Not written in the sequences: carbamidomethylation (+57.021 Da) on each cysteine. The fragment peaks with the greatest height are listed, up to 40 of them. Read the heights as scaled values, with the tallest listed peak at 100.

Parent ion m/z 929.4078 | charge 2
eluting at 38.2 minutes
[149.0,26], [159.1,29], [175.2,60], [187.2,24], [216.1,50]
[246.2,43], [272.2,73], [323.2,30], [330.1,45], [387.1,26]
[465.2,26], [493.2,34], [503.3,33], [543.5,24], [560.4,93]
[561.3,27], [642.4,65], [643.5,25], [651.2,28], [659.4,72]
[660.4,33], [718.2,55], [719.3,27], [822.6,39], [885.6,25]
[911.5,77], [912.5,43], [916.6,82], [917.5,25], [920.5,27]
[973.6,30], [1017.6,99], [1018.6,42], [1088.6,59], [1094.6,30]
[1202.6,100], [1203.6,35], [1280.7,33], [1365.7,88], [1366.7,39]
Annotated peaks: 175.2 [y1], 216.1 [b2], 272.2 [y2], 330.1 [b3], 465.2 [a4], 493.2 [b4], 642.4 [y5], 643.5 [y5 iso1], 916.6 [y8], 917.5 [y8 iso1], 920.5 [prec-H2O(2+)], 1017.6 [y9], 1018.6 [y9 iso1], 1088.6 [y10], 1202.6 [y11], 1203.6 [y11 iso1], 1365.7 [y12], 1366.7 [y12 iso1]
Proposed sequence: TNNYYNATGGCPCIPR
Confidence: 0.99
Other contenders: nothing close
PTMs: only the fixed ones
Elemental formula: C77H116N24O26S2
Calculated monoisotopic mass: 1856.7934 Da
Precursor error: +4.1 ppm
Matched intensity: 53%
Bonds covered: 10 of 15
Source protein: Uncharacterized protein (Tb04.3I12.240, Q583F4)
Observed mass: 1856.801 Da
Order not fixed by the main ion series: T1-N2, G9-C11, P12-I14

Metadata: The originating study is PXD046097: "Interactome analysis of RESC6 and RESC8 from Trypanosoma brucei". The analysed material came from Trypanosoma brucei. Biotin labelling (100 µM, 20 min), mitochondrial isolation, streptavidin bead pulldown, SDS-aided on-bead precipitation and trypsin digestion; nano-LC on a 65 cm CSH C18 column, Orbitrap Fusion Lumos, DDA with HCD and ion trap MS2. Recorded for this sample: strain: procyclic form 29-13; material: mitochondrial extract; extract: streptavidin pulldown of biotinylated proteins; genotype: RESC8-TurboID, RESC14 RNAi. The peptides come from proteins digested with trypsin. Spectra were recorded on Orbitrap Fusion Lumos using HCD fragmentation. Fragments were measured at unit resolution, so match them within 0.5 m/z.